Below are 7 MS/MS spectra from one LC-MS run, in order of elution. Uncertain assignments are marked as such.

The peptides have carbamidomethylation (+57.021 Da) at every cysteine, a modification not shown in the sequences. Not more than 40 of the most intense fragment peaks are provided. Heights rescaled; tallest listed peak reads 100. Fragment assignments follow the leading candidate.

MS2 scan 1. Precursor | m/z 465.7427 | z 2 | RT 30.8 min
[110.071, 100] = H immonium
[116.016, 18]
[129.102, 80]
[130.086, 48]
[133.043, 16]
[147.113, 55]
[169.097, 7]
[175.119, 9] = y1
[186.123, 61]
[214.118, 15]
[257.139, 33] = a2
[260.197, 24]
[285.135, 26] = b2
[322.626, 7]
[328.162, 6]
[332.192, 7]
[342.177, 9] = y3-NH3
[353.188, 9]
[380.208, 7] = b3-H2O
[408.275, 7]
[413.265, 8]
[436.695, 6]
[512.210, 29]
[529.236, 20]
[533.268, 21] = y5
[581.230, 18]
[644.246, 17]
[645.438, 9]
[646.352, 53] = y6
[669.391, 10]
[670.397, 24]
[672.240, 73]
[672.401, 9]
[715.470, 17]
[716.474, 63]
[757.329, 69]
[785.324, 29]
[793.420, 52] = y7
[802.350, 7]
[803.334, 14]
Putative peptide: HFISSPSR (confident, 98%)
Formula: C41H63N13O12
Precursor error: -1.1 ppm
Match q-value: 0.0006

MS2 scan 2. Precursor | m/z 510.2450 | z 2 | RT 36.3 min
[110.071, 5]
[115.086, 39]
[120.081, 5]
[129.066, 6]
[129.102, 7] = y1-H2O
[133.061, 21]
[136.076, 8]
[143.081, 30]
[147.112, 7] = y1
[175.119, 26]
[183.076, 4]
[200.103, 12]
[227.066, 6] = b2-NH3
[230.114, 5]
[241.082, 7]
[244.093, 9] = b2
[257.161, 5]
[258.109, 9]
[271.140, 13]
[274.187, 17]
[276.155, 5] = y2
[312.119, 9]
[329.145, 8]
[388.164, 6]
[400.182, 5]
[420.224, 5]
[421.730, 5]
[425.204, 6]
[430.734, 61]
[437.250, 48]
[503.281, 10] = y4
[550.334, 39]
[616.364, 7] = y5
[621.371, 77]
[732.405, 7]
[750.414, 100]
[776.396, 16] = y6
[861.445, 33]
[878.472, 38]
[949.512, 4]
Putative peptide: NQ(+0.98)CINLEK (tentative, 55%) or N(+0.98)QCINLEK (doubtful, 35%)

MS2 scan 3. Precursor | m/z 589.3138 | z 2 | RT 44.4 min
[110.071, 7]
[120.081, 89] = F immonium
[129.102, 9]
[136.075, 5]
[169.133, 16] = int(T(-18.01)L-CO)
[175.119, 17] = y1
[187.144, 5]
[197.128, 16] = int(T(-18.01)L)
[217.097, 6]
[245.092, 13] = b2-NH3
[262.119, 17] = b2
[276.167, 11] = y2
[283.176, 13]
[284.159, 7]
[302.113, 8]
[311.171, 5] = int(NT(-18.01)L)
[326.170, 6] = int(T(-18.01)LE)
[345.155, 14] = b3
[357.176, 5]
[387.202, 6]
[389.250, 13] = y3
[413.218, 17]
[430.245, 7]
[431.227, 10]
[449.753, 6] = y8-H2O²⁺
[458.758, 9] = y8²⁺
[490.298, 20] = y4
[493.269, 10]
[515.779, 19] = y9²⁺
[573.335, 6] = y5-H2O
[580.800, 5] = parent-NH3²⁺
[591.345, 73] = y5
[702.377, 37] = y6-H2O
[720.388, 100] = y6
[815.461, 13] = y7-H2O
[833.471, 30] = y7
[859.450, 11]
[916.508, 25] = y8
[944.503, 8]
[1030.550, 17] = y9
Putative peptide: FNT(-18.01)LETTLTR (leaning, 75%) or FNTLE(-18.01)TTLTR (doubtful, 10%)

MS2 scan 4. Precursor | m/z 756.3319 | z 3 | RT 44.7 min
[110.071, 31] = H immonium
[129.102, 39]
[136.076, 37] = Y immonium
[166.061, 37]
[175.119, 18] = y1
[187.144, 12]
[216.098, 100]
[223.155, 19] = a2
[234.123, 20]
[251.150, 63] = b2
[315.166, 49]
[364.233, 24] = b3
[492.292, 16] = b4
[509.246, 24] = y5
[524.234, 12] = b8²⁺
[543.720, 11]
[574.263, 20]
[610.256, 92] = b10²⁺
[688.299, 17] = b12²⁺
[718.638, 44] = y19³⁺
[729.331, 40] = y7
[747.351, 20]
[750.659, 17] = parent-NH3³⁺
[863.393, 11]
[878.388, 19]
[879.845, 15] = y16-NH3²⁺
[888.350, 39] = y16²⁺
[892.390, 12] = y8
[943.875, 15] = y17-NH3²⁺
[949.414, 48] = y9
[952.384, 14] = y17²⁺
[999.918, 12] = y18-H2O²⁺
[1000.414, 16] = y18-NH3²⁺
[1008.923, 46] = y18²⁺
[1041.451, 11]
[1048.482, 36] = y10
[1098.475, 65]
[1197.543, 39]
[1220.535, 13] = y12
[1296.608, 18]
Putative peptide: IHLQPQYEGDVGYGYGYGGR + a calcium ion in place of two protons (+37.947 Da) (site open) (fairly confident, 90%)

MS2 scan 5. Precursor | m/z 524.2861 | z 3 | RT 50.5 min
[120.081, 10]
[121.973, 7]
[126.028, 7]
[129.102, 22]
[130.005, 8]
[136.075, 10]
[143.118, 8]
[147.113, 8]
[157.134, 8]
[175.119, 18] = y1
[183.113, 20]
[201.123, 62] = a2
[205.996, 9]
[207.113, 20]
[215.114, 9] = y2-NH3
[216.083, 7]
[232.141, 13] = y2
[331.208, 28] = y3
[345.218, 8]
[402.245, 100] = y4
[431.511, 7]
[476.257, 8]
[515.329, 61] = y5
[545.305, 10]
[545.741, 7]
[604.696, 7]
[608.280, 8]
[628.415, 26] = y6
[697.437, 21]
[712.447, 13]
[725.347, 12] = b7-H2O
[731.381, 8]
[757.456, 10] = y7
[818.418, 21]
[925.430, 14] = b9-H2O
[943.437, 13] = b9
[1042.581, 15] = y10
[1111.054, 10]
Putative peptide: EVN(+0.98)GKDVAELIAVGR (fairly confident, 90%)
Formula: C67H115N19O24
Precursor error: +0.1 ppm

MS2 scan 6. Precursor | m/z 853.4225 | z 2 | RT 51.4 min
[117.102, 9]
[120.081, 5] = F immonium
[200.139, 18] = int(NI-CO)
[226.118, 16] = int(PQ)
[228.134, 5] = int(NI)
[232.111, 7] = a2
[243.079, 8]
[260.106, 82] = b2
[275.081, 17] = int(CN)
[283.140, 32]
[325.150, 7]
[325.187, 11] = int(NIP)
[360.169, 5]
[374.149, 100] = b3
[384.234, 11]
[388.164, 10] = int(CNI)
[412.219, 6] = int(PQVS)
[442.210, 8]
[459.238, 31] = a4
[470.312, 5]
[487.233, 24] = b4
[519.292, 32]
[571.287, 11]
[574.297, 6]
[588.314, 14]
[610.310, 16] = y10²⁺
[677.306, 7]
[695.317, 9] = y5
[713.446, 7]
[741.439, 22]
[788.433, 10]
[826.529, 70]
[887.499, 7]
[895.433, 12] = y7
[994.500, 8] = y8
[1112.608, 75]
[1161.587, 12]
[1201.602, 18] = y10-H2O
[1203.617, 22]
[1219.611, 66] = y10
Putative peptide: VCNIPQVSICP(+15.99)FQK (doubtful, 35%)

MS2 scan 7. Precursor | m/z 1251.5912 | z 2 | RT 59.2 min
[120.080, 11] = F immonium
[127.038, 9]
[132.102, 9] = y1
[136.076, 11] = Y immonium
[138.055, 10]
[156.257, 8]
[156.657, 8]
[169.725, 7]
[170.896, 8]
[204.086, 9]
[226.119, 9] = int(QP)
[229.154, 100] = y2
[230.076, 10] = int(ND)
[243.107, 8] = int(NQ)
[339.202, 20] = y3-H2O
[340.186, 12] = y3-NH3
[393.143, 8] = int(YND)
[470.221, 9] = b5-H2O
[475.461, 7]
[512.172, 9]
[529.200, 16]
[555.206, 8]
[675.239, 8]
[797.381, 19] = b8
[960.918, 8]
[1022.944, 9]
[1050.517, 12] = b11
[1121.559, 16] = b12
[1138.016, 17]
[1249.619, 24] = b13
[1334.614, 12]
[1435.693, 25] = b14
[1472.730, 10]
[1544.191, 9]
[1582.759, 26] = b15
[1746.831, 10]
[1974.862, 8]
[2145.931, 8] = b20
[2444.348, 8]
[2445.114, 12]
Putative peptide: TGDTIATHPGVAQWFYNDGNQPL (fairly confident, 90%)
Formula: C112H160N30O36
Precursor error: +2.7 ppm
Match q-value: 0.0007

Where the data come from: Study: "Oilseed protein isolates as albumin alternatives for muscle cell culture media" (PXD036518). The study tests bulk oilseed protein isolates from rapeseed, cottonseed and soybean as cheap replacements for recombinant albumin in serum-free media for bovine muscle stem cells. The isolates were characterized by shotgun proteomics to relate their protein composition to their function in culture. Peptides were produced with trypsin as the protease. Fragmentation by HCD; spectra measured on Orbitrap Exploris 480.